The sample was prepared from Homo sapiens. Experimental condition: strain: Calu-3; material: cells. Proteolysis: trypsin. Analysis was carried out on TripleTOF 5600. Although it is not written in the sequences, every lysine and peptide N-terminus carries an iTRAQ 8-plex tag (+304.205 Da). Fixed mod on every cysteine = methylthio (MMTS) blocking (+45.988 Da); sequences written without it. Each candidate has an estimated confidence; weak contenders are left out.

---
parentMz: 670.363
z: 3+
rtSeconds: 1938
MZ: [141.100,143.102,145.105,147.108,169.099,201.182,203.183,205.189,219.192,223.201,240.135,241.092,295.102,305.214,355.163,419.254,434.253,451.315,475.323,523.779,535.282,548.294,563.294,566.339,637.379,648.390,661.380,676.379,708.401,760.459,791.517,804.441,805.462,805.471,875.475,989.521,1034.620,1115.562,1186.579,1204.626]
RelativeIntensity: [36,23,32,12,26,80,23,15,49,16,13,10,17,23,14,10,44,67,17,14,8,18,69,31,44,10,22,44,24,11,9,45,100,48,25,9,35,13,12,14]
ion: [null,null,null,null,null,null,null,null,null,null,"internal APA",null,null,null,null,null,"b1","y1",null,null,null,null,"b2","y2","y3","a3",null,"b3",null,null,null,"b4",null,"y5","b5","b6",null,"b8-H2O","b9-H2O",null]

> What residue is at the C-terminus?
Residue: lysine (K).

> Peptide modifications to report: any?
Modifications to report: none.

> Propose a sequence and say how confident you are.
EELQANGSAPAADK
How sure: 99%
Alternatives: -

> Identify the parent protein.
Myristoylated alanine-rich C-kinase substrate (MARCKS, P29966), residues 56 to 69.